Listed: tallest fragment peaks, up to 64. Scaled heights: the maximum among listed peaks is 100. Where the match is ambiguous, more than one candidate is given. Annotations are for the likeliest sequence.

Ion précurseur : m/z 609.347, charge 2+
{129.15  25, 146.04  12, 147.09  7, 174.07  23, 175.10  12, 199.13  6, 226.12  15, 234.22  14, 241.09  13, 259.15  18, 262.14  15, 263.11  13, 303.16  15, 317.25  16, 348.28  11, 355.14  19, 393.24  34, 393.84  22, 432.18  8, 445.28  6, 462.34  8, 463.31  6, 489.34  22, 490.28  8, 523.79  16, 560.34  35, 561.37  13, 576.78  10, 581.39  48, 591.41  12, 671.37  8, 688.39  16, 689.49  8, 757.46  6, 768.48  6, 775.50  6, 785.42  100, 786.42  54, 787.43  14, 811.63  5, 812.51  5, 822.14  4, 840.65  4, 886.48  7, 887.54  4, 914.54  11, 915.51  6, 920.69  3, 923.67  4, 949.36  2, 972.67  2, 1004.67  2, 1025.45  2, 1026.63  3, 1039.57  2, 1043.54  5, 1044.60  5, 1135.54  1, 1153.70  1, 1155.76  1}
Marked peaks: {"b(2) or y(1)": 175.10, "b(3)": 303.16, "y(7)^2": 393.84, "b(4)": 432.18, "b(5)": 560.34, "b(5) M+1": 561.37, "y(7)-H2O": 768.48}
Assignment: SSKEKLDVGVR
Reliability: 0.95
Could also be: nothing close
Modified residues: none
Monoisotopic mass: 1216.6776 Da
Explained intensity: 14%
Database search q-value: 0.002
Organism: Homo sapiens

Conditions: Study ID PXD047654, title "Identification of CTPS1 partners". Sample from Homo sapiens. The sample: strain: HEK293T; material: cells; extract: GFP-Trap immunoprecipitate, on-bead tryptic digest. The proteins were cleaved with trypsin. MS2 spectra: HCD, acquired on Orbitrap Fusion. Low-resolution MS/MS; allow 0.5 m/z on fragment masses.